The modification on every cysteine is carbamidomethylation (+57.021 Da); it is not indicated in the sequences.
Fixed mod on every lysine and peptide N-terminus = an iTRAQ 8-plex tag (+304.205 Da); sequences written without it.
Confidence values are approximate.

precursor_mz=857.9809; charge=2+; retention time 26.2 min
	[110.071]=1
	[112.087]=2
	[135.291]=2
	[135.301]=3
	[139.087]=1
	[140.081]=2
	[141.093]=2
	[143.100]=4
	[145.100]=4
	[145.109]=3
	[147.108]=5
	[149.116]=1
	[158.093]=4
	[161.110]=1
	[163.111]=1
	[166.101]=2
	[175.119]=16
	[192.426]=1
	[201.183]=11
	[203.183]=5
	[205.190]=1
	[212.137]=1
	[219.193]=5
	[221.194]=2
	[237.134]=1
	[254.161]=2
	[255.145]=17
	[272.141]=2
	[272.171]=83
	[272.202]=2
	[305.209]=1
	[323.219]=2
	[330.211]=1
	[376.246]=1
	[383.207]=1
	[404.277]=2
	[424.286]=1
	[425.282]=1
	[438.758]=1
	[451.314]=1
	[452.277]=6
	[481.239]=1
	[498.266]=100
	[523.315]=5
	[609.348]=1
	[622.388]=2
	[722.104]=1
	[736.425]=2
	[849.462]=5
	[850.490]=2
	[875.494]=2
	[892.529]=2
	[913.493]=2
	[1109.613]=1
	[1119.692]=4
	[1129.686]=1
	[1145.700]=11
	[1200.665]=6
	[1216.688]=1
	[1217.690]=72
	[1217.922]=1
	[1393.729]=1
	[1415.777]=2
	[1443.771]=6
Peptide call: FAVNRPLDPEPR - 0.99
Mods: only the fixed ones
Intensity explained: 77%
Source protein: Orn/DAP/Arg decarboxylase 2 C-terminal domain-containing protein (PCOR1329_LOCUS9336, A0ABN9Q6S4)
Neutral mass: 1713.947 Da
Stretches of unproven order: P6-D8, P9-E10
Peak assignments: 112.087 = R-NH3 immonium, 158.093 = y1-NH3, 175.119 = y1, 254.161 = y2-H2O, 255.145 = y2-NH3, 272.171 = y2, 305.209 = intact tag, 383.207 = y3-H2O, 424.286 = a1, 452.277 = b1, 481.239 = y4-NH3, 498.266 = y4, 523.315 = b2, 609.348 = b8++, 622.388 = b3, 736.425 = b4, 849.462 = p-NH3++, 875.494 = b5-NH3, 892.529 = b5, 1200.665 = b8-NH3, 1217.690 = b8, 1443.771 = b10

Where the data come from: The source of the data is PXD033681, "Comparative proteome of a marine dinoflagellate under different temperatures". The material is from Prorocentrum donghaiense. Digest: trypsin. Peptides were fragmented with HCD and the spectra were recorded on Q Exactive.